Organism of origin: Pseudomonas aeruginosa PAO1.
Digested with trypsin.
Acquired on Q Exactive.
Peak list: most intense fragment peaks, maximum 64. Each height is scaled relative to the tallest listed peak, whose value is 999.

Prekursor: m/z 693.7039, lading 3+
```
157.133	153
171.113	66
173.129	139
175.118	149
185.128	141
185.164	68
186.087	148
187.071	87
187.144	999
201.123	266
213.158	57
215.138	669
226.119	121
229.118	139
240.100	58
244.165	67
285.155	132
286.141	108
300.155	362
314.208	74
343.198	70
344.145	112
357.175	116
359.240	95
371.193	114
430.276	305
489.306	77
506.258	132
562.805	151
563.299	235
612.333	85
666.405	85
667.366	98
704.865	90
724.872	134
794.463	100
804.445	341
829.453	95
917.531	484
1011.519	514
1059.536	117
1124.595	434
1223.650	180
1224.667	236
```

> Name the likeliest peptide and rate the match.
{"TLVEDLGQVLGC[Carbamidomethyl]GAHVAALR": 0.99}

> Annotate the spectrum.
187.144  a2
215.138  b2
1011.519  y10
1124.595  y11
430.276  y4
201.123  internal VE-CO
1223.650  y12
562.805  y11^2+
175.118  y1
186.087  internal GQ
229.118  internal VE
285.155  internal GQV
506.258  y10^2+
344.145  internal VED
286.141  internal DLG
794.463  y8
359.240  y3
704.865  y14^2+
612.333  y12^2+
666.405  y6
314.208  b3
185.164  internal LV-CO
171.113  internal LG
213.158  internal LV
Probably mixed in: ALDAVIESVTGALK (2+, m/z 693.89): b2 185.128, b3 300.155, b4 371.193, y8 804.445, y9 917.531